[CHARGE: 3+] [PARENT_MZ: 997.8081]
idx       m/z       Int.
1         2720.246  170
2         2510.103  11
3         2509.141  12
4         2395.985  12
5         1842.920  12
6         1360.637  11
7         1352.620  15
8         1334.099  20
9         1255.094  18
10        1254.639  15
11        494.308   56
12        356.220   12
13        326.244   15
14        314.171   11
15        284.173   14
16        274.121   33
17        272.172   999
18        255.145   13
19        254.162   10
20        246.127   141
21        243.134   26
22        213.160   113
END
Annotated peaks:
213.16 b2
243.13 internal-LE
254.16 y2-H2O
255.15 y2-NH3
272.17 y2
274.12 internal-SW
314.17 internal-LEA
326.24 b3
356.22 internal-LLE
1360.64 b24(2+)
2720.25 b24
Putative IDs:
* VLLEAEQC(cam)AIRSWGEVC(cam)DMTAGKDPR, 60%

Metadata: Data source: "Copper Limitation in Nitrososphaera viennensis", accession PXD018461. Species of origin: Nitrososphaera viennensis EN76. Sample details: strain: EN76; material: cells; treatment: copper limitation (TETA chelator); time: 13 days; extract: TRIzol protein extract. enzyme=trypsin. MS used: Q Exactive Plus. Charge deconvolution was applied to those fragments whose charge was readable.